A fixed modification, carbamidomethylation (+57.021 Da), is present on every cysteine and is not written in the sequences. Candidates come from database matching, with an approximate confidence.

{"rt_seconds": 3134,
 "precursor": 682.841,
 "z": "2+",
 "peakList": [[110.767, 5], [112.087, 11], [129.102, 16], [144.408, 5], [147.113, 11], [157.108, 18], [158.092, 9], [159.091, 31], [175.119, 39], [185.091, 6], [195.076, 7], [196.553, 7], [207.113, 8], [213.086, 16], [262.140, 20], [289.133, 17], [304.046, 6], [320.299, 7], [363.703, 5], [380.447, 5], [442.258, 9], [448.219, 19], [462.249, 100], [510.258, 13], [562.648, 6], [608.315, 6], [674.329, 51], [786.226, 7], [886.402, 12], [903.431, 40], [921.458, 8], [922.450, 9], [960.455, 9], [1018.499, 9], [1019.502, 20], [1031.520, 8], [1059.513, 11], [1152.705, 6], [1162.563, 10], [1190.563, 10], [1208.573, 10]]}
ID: RQFENLDGVMR
ID confidence: 99%
Share of listed intensity explained: 57%
Cleavages seen: 5 of 10
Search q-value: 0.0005
Organism: Sparus aurata
Neutral mass: 1363.667 Da
Residues whose order the peaks leave open: Q2-D7
Marked peaks: y4 at 462.249; p-NH3^2 at 674.329; b7 at 903.431; y1 at 175.119; y1-H2O at 157.108; y2-NH3 at 289.133; b7-NH3 at 886.402; b9 at 1059.513; immonium R-NH3 at 112.087; a10 at 1162.563; y10 at 1208.573; b10 at 1190.563; y1-NH3 at 158.092; b8 at 960.455; a9 at 1031.520

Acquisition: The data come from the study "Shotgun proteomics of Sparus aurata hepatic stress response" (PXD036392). Sample species: Sparus aurata. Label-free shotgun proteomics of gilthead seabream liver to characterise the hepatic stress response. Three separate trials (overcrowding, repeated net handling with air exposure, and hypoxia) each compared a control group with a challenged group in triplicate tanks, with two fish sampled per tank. Sample details: material: liver; trial: net handling; time: 45 days. Proteins were cut into peptides with trypsin. Instrument used: Q Exactive.